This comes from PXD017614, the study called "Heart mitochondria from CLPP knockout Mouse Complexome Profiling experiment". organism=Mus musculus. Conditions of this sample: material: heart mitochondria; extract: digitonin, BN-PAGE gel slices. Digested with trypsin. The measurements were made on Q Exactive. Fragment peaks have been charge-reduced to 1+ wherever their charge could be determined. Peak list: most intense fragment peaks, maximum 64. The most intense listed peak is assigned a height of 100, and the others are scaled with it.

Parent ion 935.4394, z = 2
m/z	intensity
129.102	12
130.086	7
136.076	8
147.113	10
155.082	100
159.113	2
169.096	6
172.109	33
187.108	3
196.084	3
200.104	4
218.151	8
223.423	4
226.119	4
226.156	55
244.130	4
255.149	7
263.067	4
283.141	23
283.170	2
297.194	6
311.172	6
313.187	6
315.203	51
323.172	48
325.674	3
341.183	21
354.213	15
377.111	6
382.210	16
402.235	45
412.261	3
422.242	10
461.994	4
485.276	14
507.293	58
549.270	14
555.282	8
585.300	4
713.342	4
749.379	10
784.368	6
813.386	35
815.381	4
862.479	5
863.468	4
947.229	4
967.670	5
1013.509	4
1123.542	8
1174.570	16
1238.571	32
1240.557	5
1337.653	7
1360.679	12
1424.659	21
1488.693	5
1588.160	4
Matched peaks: 129.102: y1-18, 130.086: y1-17, 136.076: imm(Y), 147.113: y1, 218.151: y2, 226.119: b3, 244.130: GVS internal, 283.141: b4, 297.194: y3-18, 315.203: y3, 341.183: PGVS internal, 354.213: a5, 377.111: DM(ox)N internal, 382.210: b5, 402.235: y4, 485.276: y5-64, 549.270: y5, 555.282: PGVSVD internal, 813.386: y7, 1123.542: y10-64, 1238.571: y11-64, 1488.693: y13
Leading candidate: GAPGVSVDM(ox)NITYM(ox)SPAK - 99%
Mods: oxidation on M9 and oxidation on M14; Elemental formula: C79H128N20O28S2; Calculated monoisotopic mass: 1868.8648 Da; Intensity explained: 43%; Bond coverage: 9 of 17; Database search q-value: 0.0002; Protein's organism: Mus musculus; Neutral mass: 1868.864 Da